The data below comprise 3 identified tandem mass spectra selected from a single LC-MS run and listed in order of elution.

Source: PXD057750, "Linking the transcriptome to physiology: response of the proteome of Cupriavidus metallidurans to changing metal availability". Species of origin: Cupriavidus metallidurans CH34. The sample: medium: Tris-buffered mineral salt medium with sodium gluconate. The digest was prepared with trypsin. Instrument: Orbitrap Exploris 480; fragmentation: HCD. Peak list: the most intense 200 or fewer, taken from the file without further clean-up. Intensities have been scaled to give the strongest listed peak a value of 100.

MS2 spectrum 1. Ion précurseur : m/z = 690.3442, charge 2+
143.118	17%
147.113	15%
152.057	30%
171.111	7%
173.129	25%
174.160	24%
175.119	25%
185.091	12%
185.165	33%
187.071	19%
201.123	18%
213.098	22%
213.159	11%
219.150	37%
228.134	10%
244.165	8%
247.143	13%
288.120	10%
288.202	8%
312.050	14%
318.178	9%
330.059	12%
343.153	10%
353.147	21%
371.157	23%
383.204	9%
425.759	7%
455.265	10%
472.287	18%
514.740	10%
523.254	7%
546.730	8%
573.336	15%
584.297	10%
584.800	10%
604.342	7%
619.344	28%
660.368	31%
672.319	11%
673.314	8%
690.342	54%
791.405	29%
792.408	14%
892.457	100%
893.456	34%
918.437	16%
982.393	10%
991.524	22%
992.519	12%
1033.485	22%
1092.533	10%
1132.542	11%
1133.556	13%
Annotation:
- y1 +R, 175.12
- y4 +PLS, 472.29
- y5 +T, 573.34
- y6 +S, 660.37
- y7 +M, 791.41
- y8 +T, 892.46
- y9 +V, 991.52
- b2 +AD, 187.07
- b3 +T, 288.12
- y4-NH3, 455.27
- b4-H2O, 371.16
- parent^2, 690.34
- y7 13C, 792.41
- y8 13C, 893.46
- y9 13C, 992.52
First choice: ADTTVTMSTPLSR, 99%
Modified residues: none
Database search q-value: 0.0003
Precursor neutral mass: 1378.674 Da
Order taken from the database: A1-D2, P10-S12

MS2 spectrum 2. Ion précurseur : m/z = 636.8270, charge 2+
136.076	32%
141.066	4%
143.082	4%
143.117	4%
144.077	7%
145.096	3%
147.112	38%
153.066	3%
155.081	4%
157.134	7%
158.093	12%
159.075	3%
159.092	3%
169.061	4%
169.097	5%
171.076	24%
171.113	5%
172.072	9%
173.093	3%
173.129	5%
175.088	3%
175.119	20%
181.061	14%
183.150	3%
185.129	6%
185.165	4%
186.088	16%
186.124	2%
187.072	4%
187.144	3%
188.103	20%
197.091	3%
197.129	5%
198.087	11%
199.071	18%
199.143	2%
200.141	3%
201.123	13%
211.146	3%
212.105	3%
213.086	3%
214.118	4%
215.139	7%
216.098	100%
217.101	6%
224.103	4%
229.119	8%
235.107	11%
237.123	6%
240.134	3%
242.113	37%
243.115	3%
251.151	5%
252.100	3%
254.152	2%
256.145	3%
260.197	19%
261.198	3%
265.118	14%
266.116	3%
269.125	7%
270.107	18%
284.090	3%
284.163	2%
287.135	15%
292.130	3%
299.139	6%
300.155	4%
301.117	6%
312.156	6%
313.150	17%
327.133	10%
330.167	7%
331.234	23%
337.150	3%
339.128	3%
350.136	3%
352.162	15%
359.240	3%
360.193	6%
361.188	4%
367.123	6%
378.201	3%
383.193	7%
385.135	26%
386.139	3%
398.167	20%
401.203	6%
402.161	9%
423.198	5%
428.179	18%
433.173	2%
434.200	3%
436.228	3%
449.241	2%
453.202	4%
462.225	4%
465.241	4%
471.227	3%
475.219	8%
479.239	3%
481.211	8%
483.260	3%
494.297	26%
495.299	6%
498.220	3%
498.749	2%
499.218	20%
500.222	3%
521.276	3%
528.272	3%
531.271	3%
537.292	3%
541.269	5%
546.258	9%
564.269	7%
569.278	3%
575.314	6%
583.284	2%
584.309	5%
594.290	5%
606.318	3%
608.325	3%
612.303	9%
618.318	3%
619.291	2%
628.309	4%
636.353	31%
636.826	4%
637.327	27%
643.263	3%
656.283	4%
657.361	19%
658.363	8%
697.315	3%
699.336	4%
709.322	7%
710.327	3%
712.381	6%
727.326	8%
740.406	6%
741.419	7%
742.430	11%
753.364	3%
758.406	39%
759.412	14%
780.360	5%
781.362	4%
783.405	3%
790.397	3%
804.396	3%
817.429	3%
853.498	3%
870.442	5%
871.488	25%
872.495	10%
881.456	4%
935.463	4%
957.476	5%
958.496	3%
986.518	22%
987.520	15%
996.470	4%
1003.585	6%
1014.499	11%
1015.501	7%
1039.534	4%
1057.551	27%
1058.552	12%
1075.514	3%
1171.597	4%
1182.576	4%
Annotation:
- y1 +K, 147.11
- y2 +I, 260.20
- y3 +A, 331.23
- y4 +Y, 494.30
- y5 +Y, 657.36
- y6 +T, 758.41
- y7 +L, 871.49
- y8 +D, 986.52
- y9 +A, 1057.55
- y10 +N, 1171.60
- b2 +TN, 216.10
- b3 +A, 287.14
- b4 +D, 402.16
- y9-H2O, 1039.53
- b2-H2O, 198.09
- b2-NH3, 199.07
- b3-H2O, 269.13
- b3-NH3, 270.11
- b4-NH3, 385.14
- b5-NH3, 498.22
- a2, 188.10
- parent-NH3^2, 628.31
- parent^2, 636.83
- internal AI-CO, 157.13
- internal NA-CO, 158.09
- internal AD-CO, 159.08
- internal AI, 185.13
- internal NA, 186.09
- internal AD, 187.07
- internal LT-CO, 187.14
- internal LT-H2O, 197.13
- internal DL-CO, 201.12
- internal LT, 215.14
- internal DL, 229.12
- internal YA, 235.11
- internal TY-CO, 237.12
- internal TY, 265.12
- internal YY-CO, 299.14
- internal ADL, 300.16
- internal NAD, 301.12
- internal DLT-H2O, 312.16
- internal YY, 327.13
- internal DLT, 330.17
- internal LTY-H2O, 360.19
- internal LTY, 378.20
- internal YYA, 398.17
- internal ADLT, 401.20
- internal TYY, 428.18
- internal TYYA, 499.22
- internal LTYY, 541.27
- immonium Y, 136.08
- b2 13C, 217.10
- y2 13C, 261.20
- b4-NH3 13C, 386.14
- y4 13C, 495.30
- internal TYYA 13C, 500.22
- y5 13C, 658.36
- y6 13C, 759.41
- y7 13C, 872.50
- y8 13C, 987.52
- y9 13C, 1058.55
First choice: TNADLTYYAIK, 99%
Modified residues: none
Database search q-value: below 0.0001
Precursor neutral mass: 1271.639 Da
Order taken from the database: none

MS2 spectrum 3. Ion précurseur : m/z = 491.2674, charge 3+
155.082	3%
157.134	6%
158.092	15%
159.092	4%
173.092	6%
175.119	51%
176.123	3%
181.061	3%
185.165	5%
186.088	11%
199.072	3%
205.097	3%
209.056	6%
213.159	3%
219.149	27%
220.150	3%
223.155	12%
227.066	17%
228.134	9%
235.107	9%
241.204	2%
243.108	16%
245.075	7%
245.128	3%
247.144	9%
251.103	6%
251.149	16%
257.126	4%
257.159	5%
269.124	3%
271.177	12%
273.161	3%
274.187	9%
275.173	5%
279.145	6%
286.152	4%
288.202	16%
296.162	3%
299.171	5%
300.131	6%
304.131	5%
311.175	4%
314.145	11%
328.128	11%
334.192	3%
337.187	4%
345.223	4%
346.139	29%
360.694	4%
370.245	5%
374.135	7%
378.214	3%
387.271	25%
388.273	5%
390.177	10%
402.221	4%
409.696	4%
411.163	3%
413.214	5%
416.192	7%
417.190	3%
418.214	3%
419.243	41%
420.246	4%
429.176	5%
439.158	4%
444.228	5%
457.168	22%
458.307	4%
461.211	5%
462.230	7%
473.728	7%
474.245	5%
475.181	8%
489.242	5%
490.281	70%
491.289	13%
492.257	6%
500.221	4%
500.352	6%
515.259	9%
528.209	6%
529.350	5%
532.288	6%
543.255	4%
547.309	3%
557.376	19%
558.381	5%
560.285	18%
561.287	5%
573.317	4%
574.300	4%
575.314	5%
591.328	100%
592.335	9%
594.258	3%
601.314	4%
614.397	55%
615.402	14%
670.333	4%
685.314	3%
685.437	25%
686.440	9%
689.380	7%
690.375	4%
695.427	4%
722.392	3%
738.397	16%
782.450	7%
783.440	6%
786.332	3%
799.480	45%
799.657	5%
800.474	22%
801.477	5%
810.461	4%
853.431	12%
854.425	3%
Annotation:
- y1 +R, 175.12
- y2 +L, 288.20
- y3 +G, 345.22
- y4 +L, 458.31
- y5 +A, 529.35
- y6 +C[+57.0215], 689.38
- b7, 670.33
- y1-NH3, 158.09
- y2-NH3, 271.18
- y1 13C, 176.12
First choice: YGHVAAALC[+57.0215]ALGLR, 90%
Modified residues: carbamidomethylation on C9
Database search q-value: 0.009
Precursor neutral mass: 1470.780 Da
Order taken from the database: Y1-A7
Apparently also in the isolation window: VFGGQAINAGGIIVR, charge 3, m/z 491.28; its peaks: b2 247.14, y2 274.19, y3 387.27, b5 489.24, y4 500.35, y5 557.38, b6 560.29, y6 614.40, y7 685.44, y8 799.48